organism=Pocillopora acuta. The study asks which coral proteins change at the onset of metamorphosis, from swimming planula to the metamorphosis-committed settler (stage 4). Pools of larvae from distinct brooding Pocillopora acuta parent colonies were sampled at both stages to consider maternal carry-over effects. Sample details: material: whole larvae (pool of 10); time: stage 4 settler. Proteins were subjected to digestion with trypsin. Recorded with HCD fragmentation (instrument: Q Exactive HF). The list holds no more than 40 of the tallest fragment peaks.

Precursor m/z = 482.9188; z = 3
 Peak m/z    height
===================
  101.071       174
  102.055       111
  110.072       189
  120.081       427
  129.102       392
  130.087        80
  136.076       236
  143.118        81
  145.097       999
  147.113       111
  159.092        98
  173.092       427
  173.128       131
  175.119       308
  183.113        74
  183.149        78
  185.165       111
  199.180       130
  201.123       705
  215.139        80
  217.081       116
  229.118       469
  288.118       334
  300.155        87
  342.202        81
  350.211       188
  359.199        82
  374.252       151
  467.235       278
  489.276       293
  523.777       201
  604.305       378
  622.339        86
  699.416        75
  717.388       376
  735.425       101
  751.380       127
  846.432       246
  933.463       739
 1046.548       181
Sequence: TADLLSELDDAKR 99%
Theoretical neutral mass: 1445.7362 Da
Precursor mass error: -1.1 ppm
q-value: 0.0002
Source protein: Uncharacterized protein (pdam_00001018, A0A3M6T619)
Position in protein: 2465-2477
Measured neutral mass: 1445.735 Da
What each peak is:
- y1, 175.119
- y3, 374.252
- y4, 489.276
- y5, 604.305
- y6, 717.388
- y6++, 359.199
- y7, 846.432
- y8, 933.463
- y8++, 467.235
- y9, 1046.548
- y9++, 523.777
- b2, 173.092
- b3, 288.118
- a2, 145.097
- internal-LS-CO, 173.128
- internal-LS-H2O, 183.113
- internal-LS, 201.123
- internal-SE, 217.081
- internal-DL, 229.118
- internal-ADL, 300.155
- internal-DLL, 342.202
- imm E, 102.055